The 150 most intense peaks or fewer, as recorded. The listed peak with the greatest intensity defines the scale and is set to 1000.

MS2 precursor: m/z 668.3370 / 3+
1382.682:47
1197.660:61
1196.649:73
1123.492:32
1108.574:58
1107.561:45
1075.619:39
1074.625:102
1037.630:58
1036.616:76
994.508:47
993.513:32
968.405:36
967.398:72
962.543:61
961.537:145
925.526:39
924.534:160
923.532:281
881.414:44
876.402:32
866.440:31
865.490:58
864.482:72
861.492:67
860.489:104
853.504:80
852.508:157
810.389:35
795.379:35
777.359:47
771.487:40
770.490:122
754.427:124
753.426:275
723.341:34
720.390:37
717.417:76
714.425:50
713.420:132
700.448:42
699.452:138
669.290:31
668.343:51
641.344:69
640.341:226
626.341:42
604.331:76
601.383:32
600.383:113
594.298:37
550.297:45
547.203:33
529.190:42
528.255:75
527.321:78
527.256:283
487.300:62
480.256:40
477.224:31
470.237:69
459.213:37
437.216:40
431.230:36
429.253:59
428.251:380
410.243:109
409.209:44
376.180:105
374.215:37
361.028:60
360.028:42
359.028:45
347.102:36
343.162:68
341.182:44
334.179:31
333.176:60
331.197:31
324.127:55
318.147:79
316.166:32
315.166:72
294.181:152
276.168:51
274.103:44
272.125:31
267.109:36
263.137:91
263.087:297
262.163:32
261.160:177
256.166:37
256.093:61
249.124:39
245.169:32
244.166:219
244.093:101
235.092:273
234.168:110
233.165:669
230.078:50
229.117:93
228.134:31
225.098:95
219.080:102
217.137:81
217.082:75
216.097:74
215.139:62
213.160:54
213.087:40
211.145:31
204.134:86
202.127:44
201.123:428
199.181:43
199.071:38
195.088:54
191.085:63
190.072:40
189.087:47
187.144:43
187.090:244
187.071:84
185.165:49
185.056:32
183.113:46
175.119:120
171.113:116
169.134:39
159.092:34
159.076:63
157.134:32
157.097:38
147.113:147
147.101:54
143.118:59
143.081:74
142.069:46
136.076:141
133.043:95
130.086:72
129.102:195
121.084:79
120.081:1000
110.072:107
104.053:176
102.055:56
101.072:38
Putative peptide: LFDTGSGEC[+57.0215]IAVLLGHEGK (secure)
PTMs: carbamidomethylation on C9
Mass error: +3.1 ppm
Explained intensity: 36%
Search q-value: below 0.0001
Protein: Nephrocystin 3-like N-terminal domain-containing protein (CHLRE_01g039500v5, A0A2K3E799)
Taxon: Chlamydomonas reinhardtii
Precursor neutral mass: 2001.989 Da
Residues whose order the peaks leave open: L1-F2, D3-E8, A11-V12
Annotation: 147.113 = y1+, 204.134 = y2+, 333.176 = y3+, 470.237 = y4+, 527.256 = y5+, 640.341 = y6+, 753.426 = y7+, 923.532 = y9+, 1036.616 = y10+, 1196.649 = y11+, 261.160 = b2+, 129.102 = y1-H2O+, 130.086 = y1-NH3+, 315.166 = y3-H2O+, 233.165 = a2+, 256.093 = DTG-H2O internal, 274.103 = DTG internal, 347.102 = GEC[+57.0215] internal, 437.216 = LGHE internal, 102.055 = imm. E, 110.072 = imm. H, 120.081 = imm. F, 133.043 = imm. C(cam), 121.084 = imm. F isotope, 234.168 = a2+ isotope, 262.163 = b2+ isotope, 334.179 = y3+ isotope, 528.255 = y5+ isotope, 641.344 = y6+ isotope, 754.427 = y7+ isotope, 924.534 = y9+ isotope, 1197.660 = y11+ isotope
Looks chimeric with: MMLTFSVVPSPK (2+, m/z 668.85): 244.166 = y2+, 263.087 = b2+, 331.197 = y3+, 428.251 = y4+, 527.321 = y5+, 713.420 = y7+, 810.389 = b7+, 860.489 = y8+, 961.537 = y9+, 1074.625 = y10+

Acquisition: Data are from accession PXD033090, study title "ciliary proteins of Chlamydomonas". Material from Chlamydomonas reinhardtii was analysed. Recorded for this sample: strain: 21gr (CC-1690, mt+); genotype: wild type; material: cilia. Proteolysis was carried out with trypsin. The instrument was Q Exactive HF, and the fragmentation method was HCD.